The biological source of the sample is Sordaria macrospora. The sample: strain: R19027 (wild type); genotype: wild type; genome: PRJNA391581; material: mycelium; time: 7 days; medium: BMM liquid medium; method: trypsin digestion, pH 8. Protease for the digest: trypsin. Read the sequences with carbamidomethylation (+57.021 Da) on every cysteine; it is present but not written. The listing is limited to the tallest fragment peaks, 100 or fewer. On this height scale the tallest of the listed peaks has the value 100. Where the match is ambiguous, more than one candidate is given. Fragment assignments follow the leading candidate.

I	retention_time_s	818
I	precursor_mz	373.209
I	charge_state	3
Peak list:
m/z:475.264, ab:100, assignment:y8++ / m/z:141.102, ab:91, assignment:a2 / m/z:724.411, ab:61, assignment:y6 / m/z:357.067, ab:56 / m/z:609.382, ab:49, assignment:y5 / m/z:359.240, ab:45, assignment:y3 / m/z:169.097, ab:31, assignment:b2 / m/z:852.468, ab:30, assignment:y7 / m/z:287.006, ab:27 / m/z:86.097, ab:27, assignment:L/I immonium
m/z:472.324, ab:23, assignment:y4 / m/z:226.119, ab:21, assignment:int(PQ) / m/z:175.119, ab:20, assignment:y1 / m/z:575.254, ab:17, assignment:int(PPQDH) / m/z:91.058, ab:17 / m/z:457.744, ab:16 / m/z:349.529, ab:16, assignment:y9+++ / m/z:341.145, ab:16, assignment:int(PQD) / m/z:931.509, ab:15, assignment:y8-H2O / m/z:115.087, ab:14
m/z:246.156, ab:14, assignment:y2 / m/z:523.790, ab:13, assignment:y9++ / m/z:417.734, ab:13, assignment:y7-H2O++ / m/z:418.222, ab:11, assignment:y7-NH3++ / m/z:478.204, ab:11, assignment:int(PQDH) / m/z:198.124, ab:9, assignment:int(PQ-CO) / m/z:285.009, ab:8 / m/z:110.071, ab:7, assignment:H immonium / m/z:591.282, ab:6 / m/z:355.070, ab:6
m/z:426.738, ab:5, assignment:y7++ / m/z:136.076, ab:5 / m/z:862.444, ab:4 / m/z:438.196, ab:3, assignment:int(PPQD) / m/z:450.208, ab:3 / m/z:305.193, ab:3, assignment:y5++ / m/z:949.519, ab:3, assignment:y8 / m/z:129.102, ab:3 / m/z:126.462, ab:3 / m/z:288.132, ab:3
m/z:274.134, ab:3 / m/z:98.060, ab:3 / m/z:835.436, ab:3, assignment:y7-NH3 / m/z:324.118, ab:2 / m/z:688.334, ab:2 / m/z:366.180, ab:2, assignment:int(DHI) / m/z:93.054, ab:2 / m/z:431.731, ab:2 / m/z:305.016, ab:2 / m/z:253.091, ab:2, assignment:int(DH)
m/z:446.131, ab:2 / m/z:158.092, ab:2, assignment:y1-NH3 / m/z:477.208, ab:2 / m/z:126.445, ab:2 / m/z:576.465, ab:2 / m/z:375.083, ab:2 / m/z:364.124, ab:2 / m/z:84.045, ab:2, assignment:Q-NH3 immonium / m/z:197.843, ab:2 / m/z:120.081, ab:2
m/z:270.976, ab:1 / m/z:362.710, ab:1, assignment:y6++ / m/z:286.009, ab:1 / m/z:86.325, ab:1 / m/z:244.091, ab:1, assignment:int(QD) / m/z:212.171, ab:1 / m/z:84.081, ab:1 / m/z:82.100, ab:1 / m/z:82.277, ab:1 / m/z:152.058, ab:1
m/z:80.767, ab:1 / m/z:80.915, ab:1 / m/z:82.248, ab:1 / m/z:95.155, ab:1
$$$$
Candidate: APPQDHILAR [99%]
Theoretical neutral mass: 1116.6040 Da
Explained intensity: 76%
Cleavages seen: 9 of 9
Protein match: NADH-quinone oxidoreductase subunit D domain-containing protein (SMACR_05824, A0A8S8ZMT9)
Location: 81-90
Precursor neutral mass: 1116.605 Da